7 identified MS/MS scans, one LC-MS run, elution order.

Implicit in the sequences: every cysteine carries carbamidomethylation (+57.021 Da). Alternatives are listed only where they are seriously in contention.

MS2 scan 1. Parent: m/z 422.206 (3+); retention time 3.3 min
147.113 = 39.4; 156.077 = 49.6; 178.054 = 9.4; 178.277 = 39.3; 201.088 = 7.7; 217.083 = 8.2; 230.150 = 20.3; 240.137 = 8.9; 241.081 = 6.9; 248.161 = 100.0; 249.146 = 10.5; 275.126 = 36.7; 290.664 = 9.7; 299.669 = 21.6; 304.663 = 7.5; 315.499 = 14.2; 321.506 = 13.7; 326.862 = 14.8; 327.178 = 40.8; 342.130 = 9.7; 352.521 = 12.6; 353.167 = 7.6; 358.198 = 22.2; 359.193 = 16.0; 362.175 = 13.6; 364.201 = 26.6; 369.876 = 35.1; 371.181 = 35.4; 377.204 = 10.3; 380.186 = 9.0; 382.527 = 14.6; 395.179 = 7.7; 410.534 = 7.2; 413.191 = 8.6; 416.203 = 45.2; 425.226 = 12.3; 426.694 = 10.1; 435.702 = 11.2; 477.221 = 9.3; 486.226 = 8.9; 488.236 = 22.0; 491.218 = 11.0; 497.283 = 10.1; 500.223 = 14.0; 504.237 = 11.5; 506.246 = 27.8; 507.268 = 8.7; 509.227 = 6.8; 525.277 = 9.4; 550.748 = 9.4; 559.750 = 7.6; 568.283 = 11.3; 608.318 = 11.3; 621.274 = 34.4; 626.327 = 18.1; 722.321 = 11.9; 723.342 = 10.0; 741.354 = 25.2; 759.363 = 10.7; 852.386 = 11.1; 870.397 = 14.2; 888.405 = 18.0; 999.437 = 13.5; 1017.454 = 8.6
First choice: EKRETDEETK [99%]
Formula: C50H85N15O23
Bond coverage: 8 of 9
Peaks accounted for: 248.161 (y2); 416.203 (p-H2O 3+); 147.113 (y1); 371.181 (b6-H2O 2+); 621.274 (y5); 506.246 (y4); 741.354 (b6-H2O); 488.236 (y4-H2O); 230.150 (a2); 626.327 (b5-H2O); 888.405 (b7); 359.193 (y3-H2O); 870.397 (b7-H2O); 500.223 (b8-H2O 2+); 999.437 (b8-H2O); 722.321 (y6); 504.237 (y8 2+); 568.283 (y9 2+); 435.702 (b7-H2O 2+); 759.363 (b6); 377.204 (y3); 550.748 (b9-H2O 2+); 525.277 (b4-H2O); 380.186 (b6 2+); 240.137 (b2-H2O); 1017.454 (b8); 217.083 (internal-TD); 559.750 (b9 2+); 509.227 (b8 2+)

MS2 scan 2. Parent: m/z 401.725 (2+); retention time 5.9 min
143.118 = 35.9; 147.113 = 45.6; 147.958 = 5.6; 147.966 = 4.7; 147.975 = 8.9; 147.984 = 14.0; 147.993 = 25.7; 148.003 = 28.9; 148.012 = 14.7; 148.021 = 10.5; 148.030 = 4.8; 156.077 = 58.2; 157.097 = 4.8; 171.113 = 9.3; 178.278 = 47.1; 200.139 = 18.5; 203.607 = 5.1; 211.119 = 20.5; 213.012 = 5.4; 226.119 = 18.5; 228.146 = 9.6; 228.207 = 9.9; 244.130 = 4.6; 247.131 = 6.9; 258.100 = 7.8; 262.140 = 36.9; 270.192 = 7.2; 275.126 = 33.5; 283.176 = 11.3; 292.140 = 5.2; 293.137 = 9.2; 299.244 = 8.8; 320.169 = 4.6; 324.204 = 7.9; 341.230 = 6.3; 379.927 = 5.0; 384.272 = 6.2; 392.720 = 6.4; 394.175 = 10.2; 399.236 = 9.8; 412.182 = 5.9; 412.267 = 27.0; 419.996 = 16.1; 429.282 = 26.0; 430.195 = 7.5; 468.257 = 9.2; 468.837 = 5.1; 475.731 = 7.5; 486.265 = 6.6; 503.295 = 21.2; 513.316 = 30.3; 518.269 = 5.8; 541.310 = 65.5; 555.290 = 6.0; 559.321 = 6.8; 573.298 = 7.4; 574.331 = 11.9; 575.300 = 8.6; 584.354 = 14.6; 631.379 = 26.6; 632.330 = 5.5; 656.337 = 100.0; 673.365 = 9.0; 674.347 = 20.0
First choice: ARLAEDK [95%]
Formula: C33H59N11O12
Bond coverage: 5 of 6
Peaks accounted for: 656.337 (b6); 541.310 (b5); 147.113 (y1); 262.140 (y2); 513.316 (a5); 412.267 (b4); 211.119 (b2-NH3); 228.146 (b2); 575.300 (y5); 324.204 (b3-NH3); 392.720 (p-H2O 2+); 341.230 (b3); 384.272 (a4); 244.130 (y2-H2O)

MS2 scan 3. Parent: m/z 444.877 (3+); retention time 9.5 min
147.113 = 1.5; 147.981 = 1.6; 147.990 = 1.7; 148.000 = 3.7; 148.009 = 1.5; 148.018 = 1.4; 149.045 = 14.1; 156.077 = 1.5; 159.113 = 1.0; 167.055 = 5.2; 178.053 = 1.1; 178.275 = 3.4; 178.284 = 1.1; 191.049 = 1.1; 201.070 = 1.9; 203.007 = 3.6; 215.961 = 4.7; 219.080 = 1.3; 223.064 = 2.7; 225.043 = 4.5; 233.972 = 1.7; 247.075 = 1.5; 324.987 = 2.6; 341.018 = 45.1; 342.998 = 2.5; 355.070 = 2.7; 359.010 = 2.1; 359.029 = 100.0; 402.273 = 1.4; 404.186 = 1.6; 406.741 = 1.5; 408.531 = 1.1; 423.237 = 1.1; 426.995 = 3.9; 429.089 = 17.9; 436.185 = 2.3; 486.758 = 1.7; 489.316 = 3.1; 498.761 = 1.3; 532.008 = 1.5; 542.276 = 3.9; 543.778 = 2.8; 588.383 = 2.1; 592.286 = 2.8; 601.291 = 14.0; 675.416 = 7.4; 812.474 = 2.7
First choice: MDNCHSVSRVK [90%]
Formula: C52H89N19O18S2
Bond coverage: 8 of 10
Taxon: Homo sapiens
Peaks accounted for: 601.291 (y10 2+); 675.416 (y6); 489.316 (y4); 592.286 (y10-H2O 2+); 543.778 (y9 2+); 812.474 (y7); 588.383 (y5); 486.758 (y8 2+); 406.741 (y7 2+); 147.113 (y1); 247.075 (b2); 219.080 (a2)

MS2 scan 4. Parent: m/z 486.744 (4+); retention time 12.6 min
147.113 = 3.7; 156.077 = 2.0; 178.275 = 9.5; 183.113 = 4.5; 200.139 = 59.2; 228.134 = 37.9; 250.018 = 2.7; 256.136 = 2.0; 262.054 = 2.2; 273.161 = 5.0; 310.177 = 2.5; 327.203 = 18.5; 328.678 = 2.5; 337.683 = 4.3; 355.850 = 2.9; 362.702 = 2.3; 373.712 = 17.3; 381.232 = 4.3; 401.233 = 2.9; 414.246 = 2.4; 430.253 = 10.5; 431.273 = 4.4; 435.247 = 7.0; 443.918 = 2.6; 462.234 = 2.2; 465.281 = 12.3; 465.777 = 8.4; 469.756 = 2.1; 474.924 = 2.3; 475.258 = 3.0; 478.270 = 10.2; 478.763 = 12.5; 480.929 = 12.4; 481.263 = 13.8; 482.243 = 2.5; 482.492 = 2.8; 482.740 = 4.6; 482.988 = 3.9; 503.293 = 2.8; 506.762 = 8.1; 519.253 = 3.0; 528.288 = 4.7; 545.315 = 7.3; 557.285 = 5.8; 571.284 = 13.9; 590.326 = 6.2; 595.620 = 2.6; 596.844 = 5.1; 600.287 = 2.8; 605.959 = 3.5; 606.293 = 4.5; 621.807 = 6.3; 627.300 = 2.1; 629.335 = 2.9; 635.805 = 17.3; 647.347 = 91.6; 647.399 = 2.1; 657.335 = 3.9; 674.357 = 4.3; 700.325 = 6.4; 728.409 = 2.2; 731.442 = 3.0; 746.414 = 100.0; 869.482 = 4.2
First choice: AAERERLGEEEENQRK [90%]
Formula: C77H130N28O31
Bond coverage: 6 of 15
Taxon: Homo sapiens
Peaks accounted for: 635.805 (b11 2+); 571.284 (b10 2+); 506.762 (b9 2+); 545.315 (y4); 700.325 (b12 2+); 273.161 (y4 2+); 528.288 (y4-NH3); 482.740 (p-NH3 4+ isotope); 431.273 (y3); 674.357 (y5); 337.683 (y5 2+); 482.988 (p-NH3 4+ 2nd isotope); 657.335 (y5-NH3); 147.113 (y1); 482.492 (p-NH3 4+); 328.678 (y5-H2O 2+); 482.243 (p-H2O 4+); 414.246 (y3-NH3)

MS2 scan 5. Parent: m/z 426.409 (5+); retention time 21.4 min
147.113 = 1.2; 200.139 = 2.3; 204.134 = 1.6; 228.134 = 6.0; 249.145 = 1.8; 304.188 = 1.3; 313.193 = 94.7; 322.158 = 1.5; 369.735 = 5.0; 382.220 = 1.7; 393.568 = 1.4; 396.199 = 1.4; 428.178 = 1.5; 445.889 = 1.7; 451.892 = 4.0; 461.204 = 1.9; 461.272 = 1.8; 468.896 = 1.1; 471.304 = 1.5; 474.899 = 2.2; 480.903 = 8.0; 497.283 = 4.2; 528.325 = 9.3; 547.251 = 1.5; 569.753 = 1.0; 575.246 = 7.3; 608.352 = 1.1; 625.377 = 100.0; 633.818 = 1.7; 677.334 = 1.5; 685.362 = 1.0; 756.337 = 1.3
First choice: FPTDNISSSNRSHSHTGVGK [90%]
Formula: C88H138N30O32
Bond coverage: 9 of 19
Taxon: Homo sapiens
Peaks accounted for: 480.903 (y14 3+); 575.246 (b5); 451.892 (y13 3+); 461.204 (b4); 461.272 (y5); 633.818 (y12 2+); 204.134 (y2); 547.251 (a5); 677.334 (y13 2+); 147.113 (y1); 685.362 (y7)

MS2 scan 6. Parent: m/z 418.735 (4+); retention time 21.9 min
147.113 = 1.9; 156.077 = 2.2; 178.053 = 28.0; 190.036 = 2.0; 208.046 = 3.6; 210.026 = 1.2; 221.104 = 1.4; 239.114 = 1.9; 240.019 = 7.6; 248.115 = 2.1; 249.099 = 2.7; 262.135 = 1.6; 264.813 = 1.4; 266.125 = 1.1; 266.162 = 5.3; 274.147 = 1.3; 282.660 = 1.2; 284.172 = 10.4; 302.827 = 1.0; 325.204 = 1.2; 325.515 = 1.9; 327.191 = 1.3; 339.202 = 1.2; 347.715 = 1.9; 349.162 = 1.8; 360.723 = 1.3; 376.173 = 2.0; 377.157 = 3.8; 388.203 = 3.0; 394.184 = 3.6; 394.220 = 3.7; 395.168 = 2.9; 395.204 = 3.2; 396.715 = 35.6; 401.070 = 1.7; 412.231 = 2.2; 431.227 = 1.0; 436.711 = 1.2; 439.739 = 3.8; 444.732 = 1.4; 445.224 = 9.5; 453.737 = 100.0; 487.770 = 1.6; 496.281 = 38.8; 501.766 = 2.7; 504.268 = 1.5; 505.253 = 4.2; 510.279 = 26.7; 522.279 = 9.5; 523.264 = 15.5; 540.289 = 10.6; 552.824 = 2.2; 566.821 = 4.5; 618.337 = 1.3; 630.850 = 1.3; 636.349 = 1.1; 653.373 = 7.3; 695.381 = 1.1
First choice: RRHNLDNLLQQHK [99%]
Formula: C70H118N28O20
Bond coverage: 9 of 12
Peaks accounted for: 453.737 (b7 2+); 396.715 (b6 2+); 510.279 (b8 2+); 523.264 (y4-NH3); 540.289 (y4); 284.172 (y2); 522.279 (y4-H2O); 445.224 (b7-NH3 2+); 653.373 (y5); 266.162 (y2-H2O); 566.821 (b9 2+); 394.220 (y3-H2O); 394.184 (internal-QQH); 395.204 (y3-NH3); 388.203 (b6-NH3 2+); 501.766 (b8-NH3 2+); 412.231 (y3); 147.113 (y1); 262.135 (y4-NH3 2+); 264.813 (b6 3+); 444.732 (b7-H2O 2+); 274.147 (b4-NH3 2+); 630.850 (b10 2+); 327.191 (y5 2+); 282.660 (b4 2+); 339.202 (b5 2+); 266.125 (internal-QH); 636.349 (y5-NH3); 302.827 (b7 3+)

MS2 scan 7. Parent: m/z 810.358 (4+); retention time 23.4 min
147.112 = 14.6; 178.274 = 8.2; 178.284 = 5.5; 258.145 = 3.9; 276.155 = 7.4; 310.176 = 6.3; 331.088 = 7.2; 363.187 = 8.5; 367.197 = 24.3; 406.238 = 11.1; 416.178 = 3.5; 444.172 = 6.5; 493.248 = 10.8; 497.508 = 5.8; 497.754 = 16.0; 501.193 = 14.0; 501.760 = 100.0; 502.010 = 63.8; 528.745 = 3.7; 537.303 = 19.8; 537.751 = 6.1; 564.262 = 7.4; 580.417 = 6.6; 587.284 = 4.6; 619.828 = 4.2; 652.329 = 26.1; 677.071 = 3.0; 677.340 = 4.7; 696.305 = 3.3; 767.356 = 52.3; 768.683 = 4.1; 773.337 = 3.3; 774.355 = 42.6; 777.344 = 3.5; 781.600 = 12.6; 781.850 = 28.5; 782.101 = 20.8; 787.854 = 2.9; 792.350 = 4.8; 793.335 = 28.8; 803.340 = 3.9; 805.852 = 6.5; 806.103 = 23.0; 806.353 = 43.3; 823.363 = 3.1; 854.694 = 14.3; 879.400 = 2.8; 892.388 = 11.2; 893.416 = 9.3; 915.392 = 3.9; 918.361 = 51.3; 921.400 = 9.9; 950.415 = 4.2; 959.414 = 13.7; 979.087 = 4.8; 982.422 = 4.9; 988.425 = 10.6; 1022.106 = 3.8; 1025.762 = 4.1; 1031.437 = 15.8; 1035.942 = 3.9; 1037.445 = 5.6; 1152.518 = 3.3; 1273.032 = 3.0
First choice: DCEEIRDNRENQRQNECVSEISNSEK [90%]
Formula: C124H204N44O54S2
Bond coverage: 11 of 25
Taxon: Homo sapiens
Peaks accounted for: 918.361 (b7); 806.353 (p-NH3 4+ isotope); 774.355 (y19 3+); 781.850 (y25 4+ isotope); 806.103 (p-NH3 4+); 782.101 (y25 4+ 2nd isotope); 1031.437 (b25 3+); 147.112 (y1); 854.694 (b20 3+); 959.414 (b23 3+); 781.600 (y25 4+); 892.388 (b21 3+); 988.425 (b24 3+); 921.400 (b22 3+); 893.416 (y8); 363.187 (y3); 276.155 (y2); 564.262 (y5); 805.852 (p-H2O 4+); 677.340 (y6); 803.340 (b6); 258.145 (y2-H2O); 1152.518 (y10); 696.305 (b16 3+); 1273.032 (b20-NH3 2+)

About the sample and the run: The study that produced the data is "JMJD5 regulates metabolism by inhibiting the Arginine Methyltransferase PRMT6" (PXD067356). Species in the dataset: Homo sapiens and Mus musculus. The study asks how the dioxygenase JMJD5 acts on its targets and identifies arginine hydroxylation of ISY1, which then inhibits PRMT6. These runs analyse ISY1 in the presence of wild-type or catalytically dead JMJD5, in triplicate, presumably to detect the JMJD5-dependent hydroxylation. Conditions of this sample: genotype: JMJD5 wild type. Proteolytic enzyme: trypsin. The instrument was Orbitrap Fusion Lumos, and the fragmentation method was HCD.